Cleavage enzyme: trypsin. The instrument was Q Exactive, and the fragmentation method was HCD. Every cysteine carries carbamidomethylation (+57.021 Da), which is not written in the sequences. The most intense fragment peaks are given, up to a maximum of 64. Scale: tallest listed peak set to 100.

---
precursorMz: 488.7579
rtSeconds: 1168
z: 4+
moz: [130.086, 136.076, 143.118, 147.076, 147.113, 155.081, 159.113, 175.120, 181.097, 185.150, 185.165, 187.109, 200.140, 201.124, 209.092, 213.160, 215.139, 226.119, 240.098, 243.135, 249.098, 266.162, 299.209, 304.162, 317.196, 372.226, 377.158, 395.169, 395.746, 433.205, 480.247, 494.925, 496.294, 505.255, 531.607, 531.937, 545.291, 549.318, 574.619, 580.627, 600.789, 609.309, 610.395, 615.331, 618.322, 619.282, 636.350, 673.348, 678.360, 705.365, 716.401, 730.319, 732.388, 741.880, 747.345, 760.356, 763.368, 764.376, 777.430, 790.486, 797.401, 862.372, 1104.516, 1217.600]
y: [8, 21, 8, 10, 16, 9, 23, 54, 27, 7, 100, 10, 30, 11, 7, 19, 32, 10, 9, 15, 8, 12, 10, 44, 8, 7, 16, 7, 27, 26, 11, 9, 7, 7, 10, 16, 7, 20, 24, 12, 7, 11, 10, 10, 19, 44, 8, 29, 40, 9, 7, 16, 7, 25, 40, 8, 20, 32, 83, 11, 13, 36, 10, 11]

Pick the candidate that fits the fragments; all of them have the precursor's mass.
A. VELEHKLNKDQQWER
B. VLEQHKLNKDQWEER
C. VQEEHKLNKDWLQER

Option B. How many b and y ions does each candidate match? 3 for A, 15 for B and 3 for C.

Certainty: 99%
Assignments: 175.120 [y1], 304.162 [y2], 433.205 [y3], 619.282 [y4], 747.345 [y5], 862.372 [y6], 1104.516 [y8], 1217.600 [y9], 609.309 [y9++], 673.348 [y10++], 741.880 [y11++], 494.925 [y11+++], 580.627 [y13+++], 618.322 [y14+++], 213.160 [b2], 730.319 [y5-NH3], 600.789 [y9-NH3++], 797.401 [y12-NH3++], 185.165 [a2], 215.139 [internal-LE-CO], 243.135 [internal-LE], 266.162 [internal-HK], 377.158 [internal-EQH-H2O], 395.169 [internal-EQH]